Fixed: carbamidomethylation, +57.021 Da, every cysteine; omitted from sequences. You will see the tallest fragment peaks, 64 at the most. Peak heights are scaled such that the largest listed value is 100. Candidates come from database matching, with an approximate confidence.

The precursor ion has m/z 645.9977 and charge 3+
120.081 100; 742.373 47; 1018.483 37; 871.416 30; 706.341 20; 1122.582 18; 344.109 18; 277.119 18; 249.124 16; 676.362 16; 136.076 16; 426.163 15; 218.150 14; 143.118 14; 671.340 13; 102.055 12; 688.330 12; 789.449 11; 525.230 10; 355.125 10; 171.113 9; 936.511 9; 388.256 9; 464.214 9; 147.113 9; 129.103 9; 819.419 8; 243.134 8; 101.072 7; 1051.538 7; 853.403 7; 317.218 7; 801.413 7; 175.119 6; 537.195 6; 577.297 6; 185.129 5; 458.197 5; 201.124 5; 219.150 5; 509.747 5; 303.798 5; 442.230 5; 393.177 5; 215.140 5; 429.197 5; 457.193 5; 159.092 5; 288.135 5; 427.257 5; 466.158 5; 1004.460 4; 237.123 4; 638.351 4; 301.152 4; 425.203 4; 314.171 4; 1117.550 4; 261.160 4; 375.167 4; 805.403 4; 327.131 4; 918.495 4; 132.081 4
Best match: YTQALELVFEAN[Ammonia-loss]GEAVAK
Confidence: medium
Fragment matches: 147.113 -> y1; 218.150 -> y2; 317.218 -> y3; 388.256 -> y4; 671.340 -> y7; 742.373 -> y8; 871.416 -> y9; 1018.483 -> y10; 509.747 -> y10++; 1117.550 -> y11; 393.177 -> b3; 464.214 -> b4; 577.297 -> b5; 706.341 -> b6; 819.419 -> b7; 918.495 -> b8; 129.103 -> y1-H2O; 201.124 -> y2-NH3; 853.403 -> y9-H2O; 375.167 -> b3-H2O; 688.330 -> b6-H2O; 801.413 -> b7-H2O; 237.123 -> a2; 143.118 -> int(AV-CO); 171.113 -> int(AV); 185.129 -> int(AL); 215.140 -> int(LE-CO); 243.134 -> int(LE); 249.124 -> int(FE-CO); 277.119 -> int(FE); 301.152 -> int(TQA); 314.171 -> int(ALE); 355.125 -> int(EAN[Ammonia-loss]G); 427.257 -> int(ALEL); 442.230 -> int(QALE); 101.072 -> Q immonium; 102.055 -> E immonium; 120.081 -> F immonium; 136.076 -> Y immonium

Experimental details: Source organism: Actinia fragacea. Recorded for this sample: extract: SDT buffer protein extract, trypsin digest. Protease for the digest: trypsin. The fragmentation method was HCD, and the measurements were made on Q Exactive HF.